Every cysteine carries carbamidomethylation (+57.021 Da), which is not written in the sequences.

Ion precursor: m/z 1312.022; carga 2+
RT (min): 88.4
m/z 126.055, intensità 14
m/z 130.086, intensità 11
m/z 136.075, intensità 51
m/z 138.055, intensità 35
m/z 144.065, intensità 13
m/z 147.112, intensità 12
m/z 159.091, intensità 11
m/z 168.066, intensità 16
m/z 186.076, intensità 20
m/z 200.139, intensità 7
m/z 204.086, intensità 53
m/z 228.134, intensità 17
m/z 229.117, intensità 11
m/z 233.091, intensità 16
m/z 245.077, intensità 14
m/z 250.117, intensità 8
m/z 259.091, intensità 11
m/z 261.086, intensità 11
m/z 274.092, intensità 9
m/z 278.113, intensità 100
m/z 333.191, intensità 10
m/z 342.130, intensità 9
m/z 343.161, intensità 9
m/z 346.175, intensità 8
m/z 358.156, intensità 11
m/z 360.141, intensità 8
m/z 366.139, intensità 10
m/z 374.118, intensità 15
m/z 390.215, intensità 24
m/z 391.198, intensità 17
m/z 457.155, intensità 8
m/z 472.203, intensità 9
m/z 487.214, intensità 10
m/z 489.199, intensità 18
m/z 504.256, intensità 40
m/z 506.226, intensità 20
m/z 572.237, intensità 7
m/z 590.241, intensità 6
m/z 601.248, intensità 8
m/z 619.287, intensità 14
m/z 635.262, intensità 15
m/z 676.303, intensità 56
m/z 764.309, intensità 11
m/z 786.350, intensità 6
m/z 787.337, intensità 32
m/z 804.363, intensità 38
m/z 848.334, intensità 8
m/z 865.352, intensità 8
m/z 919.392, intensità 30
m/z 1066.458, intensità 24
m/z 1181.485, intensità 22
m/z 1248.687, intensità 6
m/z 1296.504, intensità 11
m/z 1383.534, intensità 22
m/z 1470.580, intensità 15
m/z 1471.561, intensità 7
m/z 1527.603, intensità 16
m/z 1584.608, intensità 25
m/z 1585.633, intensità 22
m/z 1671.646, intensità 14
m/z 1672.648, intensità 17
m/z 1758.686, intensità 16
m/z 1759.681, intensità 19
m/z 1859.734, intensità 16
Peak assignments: 147.11 is y1 | 333.19 is y2 | 390.22 is y3 | 504.26 is y4 | 619.29 is y5 | 676.30 is y6 | 804.36 is y7 | 919.39 is y8 | 1066.46 is y9 | 1181.49 is y10 | 1296.50 is y11 | 1383.53 is y12 | 1470.58 is y13 | 1527.60 is y14 | 1584.61 is y15 | 1671.65 is y16 | 1758.69 is y17 | 1859.73 is y18 | 278.11 is b2 | 391.20 is b3 | 506.23 is b4 | 635.26 is b5 | 764.31 is b6 | 865.35 is b7 | 130.09 is y1-NH3 | 786.35 is y7-H2O | 787.34 is y7-NH3 | 261.09 is b2-NH3 | 489.20 is b4-NH3 | 848.33 is b7-NH3 | 250.12 is a2 | 200.14 is int. NL-CO | 228.13 is int. NL | 229.12 is int. LD | 245.08 is int. DE | 259.09 is int. EE | 342.13 is int. EET-H2O | 343.16 is int. NLD | 360.14 is int. EET | 374.12 is int. DEE | 472.20 is int. NLDE | 136.08 is imm(Y) | 159.09 is imm(W) | 1672.65 is y16 iso1 | 1759.68 is y17 iso1
Plausible peptides:
1. YNLDEETSSGGSSDDFDQGDNGWK	high, 99%
Mods: none
Elemental formula: C108H151N29O48
Monoisotopic mass: 2622.0266 Da
Intensity explained: 76%
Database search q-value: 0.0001
Protein match: Transmembrane 9 superfamily member 1 (Tm9sf1, Q9DBU0)
Protein positions: 268-291
Observed mass: 2622.029 Da

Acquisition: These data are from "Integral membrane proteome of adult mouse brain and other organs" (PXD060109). The sample material stems from Mus musculus. The sample: genotype: wild type; material: intestine; extract: integral membrane fraction (carbonate-extracted); time: adult. Protease: trypsin.